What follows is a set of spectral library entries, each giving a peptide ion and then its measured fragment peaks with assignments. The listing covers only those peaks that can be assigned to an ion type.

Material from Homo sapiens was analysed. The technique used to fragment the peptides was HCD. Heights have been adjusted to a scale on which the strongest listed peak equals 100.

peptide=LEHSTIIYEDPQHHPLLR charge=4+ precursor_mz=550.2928
110.072	28	immonium H
136.077	98	immonium Y
175.120	31	y1
215.140	40	a2
225.100	7	internal HS
226.120	17	internal PQ
243.136	28	b2
249.162	15	internal IY-CO
265.120	16	internal YE-CO
277.157	7	internal IY
288.205	83	y2
293.115	18	internal YE
341.149	7	internal DPQ
363.179	9	internal PQH
408.142	18	internal YED
498.343	82	y4
499.284	33	y8++
500.237	12	internal PQHH
556.803	7	y9++
557.306	8	y9++ isotope
568.274	29	b5
621.329	18	y10++
635.409	42	y5
663.353	68	b6-H2O
681.362	100	b6
702.856	48	y11++
759.401	9	y12++
772.461	25	y6
776.434	15	b7-H2O
794.446	35	b7
947.467	27	b16-NH3++
997.589	7	y8
Probability correct: 0.99

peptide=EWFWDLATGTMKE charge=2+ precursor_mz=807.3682
102.055	13	a1
104.053	4	immonium M
120.081	100	immonium F
159.091	46	immonium W
201.124	6	internal DL-CO
229.118	4	internal DL
260.145	13	internal MK
276.155	21	y2
288.134	43	a2
298.118	39	b2-H2O
300.156	7	internal DLA
302.113	9	internal WD
306.161	9	internal WF-CO
316.129	42	b2
334.155	11	internal WF
407.196	11	y3
445.188	10	b3-H2O
449.181	21	internal FWD
463.199	9	b3
565.264	13	y5
631.263	6	b4-H2O
666.310	25	y6
737.349	24	y7
850.433	17	y8
947.443	8	y9-H2O
965.459	32	y9
1151.538	27	y10
1298.606	11	y11
1299.602	12	y11 isotope
Probability correct: 0.99

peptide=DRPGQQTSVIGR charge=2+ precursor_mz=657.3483
158.092	3	y1-NH3
175.119	8	y1
215.113	3	y2-NH3
232.140	3	y2
255.108	19	b2-NH3
272.135	16	b2
283.140	3	internal PGQ
328.198	4	y3-NH3
345.225	1	y3
426.701	1	b8-H2O++
476.234	3	b9-H2O++
485.243	1	b9++
513.274	3	y10-NH3++
521.784	18	y10++
531.322	3	y5
591.324	6	y11-NH3++
599.835	100	y11++
632.372	3	y6
648.345	10	parent-H2O++
648.837	17	parent-NH3++
760.428	4	y7
941.477	3	a9
945.515	4	y9
969.474	7	b9
1024.548	1	y10-H2O
1025.542	1	y10-NH3
1042.560	32	y10
1082.557	3	b10
1111.576	1	a11
1139.571	6	b11
Probability correct: 0.99

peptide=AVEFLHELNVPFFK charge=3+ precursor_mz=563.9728
102.055	13	immonium E
110.071	11	immonium H
120.081	22	immonium F
129.102	8	y1-H2O
130.086	5	y1-NH3
143.118	100	a2
147.112	10	y1
171.112	31	b2
201.123	5	internal VE-CO
217.133	10	internal PF-CO
229.118	3	internal VE
245.128	11	internal PF
249.123	6	internal EF-CO
251.149	4	internal LH
267.109	3	internal HE
276.170	3	y2-H2O
277.119	6	internal EF
294.181	16	y2
300.155	3	b3
380.193	2	internal LHE
392.195	3	internal PFF
398.218	3	internal FLH
441.252	4	y3
527.262	6	internal EFLH
538.302	31	y4
565.802	23	y9++
622.345	7	y10++
695.877	7	y11++
751.398	21	y12-H2O++
760.399	28	y12++
809.932	4	y13++
810.432	4	y13++ isotope
864.495	7	y7
993.537	10	y8
Probability correct: 0.99